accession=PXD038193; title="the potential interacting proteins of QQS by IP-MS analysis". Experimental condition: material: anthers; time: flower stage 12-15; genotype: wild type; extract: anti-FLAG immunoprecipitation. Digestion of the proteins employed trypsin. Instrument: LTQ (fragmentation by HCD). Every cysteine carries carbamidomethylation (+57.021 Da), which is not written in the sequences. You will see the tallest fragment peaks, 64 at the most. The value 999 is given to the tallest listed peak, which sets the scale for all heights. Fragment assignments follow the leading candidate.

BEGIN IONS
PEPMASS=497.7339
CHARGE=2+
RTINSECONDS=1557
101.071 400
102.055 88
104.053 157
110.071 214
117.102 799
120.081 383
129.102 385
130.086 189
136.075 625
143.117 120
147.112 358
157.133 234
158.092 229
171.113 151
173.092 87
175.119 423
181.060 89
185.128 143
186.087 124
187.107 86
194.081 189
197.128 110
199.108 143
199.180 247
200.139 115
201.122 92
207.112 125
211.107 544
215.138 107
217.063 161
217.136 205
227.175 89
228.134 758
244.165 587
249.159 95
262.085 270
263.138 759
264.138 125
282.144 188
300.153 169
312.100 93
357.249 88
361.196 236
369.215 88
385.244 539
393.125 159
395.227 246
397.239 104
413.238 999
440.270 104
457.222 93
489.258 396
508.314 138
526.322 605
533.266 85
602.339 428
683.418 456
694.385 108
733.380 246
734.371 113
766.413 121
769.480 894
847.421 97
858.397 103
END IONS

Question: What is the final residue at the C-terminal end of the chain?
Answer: R (arginine).

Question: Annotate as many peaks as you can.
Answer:
imm(Q): 101.071
imm(M): 104.053
y1-NH3: 158.092
y1: 175.119
b2: 262.085
y2: 361.196
b3: 393.125
y3: 489.258
y4: 602.339
y5: 733.380
y6: 847.421

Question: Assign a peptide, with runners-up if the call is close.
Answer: M(ox)NMIQWR - 99%

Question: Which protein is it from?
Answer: MLP-like protein 168 (MLP168, Q9C7I3), residues 77 to 83; it is shared, with other genes numbering 4.

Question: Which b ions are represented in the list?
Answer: b2 and b3.